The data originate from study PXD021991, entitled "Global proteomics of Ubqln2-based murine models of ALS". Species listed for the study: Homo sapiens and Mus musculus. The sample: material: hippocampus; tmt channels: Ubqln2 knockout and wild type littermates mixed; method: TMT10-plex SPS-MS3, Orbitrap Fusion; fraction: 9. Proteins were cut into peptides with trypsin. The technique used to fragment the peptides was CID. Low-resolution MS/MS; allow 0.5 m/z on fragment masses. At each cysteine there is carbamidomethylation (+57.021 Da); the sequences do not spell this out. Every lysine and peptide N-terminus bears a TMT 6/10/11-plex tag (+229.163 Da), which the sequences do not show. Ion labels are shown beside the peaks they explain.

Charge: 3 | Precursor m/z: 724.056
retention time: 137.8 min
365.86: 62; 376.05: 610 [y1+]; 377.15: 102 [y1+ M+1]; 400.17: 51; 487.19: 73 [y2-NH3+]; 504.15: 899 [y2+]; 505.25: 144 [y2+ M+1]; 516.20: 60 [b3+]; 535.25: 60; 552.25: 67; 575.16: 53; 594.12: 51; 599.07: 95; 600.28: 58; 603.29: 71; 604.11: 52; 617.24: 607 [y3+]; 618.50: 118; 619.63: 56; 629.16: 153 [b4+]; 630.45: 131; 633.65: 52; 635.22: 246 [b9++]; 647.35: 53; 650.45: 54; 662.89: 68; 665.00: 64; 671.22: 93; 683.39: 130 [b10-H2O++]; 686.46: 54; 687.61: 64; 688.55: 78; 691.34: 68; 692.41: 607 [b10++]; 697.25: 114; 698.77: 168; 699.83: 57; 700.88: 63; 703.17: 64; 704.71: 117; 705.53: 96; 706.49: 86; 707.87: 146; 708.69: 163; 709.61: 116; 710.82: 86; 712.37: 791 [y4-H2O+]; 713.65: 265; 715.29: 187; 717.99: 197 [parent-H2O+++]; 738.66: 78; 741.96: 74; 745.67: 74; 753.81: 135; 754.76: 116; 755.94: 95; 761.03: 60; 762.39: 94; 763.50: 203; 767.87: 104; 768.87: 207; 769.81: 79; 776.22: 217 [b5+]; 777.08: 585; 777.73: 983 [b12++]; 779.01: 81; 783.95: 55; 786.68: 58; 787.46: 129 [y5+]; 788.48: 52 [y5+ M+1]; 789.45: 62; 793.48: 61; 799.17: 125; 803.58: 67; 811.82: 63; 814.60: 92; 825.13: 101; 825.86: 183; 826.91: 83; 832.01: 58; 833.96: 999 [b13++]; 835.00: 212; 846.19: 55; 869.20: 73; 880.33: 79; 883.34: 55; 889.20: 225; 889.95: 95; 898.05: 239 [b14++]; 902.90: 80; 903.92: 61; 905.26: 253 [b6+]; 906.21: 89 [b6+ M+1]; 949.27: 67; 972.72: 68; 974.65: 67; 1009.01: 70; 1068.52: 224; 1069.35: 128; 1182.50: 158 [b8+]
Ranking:
1. GNDIFEYNSNGLLQK (prob. 99%)
Elemental formula: C91[13C]8H154N22[15N]2O30 | Monoisotopic mass: 2169.1472 Da | Matched intensity: 50% | Bond coverage: 10 of 14 | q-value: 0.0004 | Neutral mass: 2169.146 Da